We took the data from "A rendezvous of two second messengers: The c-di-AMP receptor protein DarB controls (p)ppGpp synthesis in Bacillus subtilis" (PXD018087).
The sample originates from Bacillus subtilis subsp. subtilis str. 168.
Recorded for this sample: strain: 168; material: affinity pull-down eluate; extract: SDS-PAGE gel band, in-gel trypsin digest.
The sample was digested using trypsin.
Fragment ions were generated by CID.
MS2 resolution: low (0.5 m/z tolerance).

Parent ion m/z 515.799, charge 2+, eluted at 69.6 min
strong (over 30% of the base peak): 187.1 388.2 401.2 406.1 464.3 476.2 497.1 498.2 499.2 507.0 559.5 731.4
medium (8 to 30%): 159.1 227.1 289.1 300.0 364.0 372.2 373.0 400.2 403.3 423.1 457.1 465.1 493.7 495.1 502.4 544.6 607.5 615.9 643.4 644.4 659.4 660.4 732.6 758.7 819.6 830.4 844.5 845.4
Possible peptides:
* SVLTELVNR (prob. 95%)
PTMs: none
Elemental formula: C44H79N13O15
Monoisotopic mass: 1029.5819 Da
Share of listed intensity explained: 35%
Identified fragments: [(289.1, "y2"), (388.2, "y3"), (731.4, "y6"), (844.5, "y7"), (187.1, "b2"), (300.0, "b3"), (401.2, "b4"), (643.4, "b6"), (159.1, "a2"), (507.0, "prec-H2O++"), (732.6, "y6 isotope")]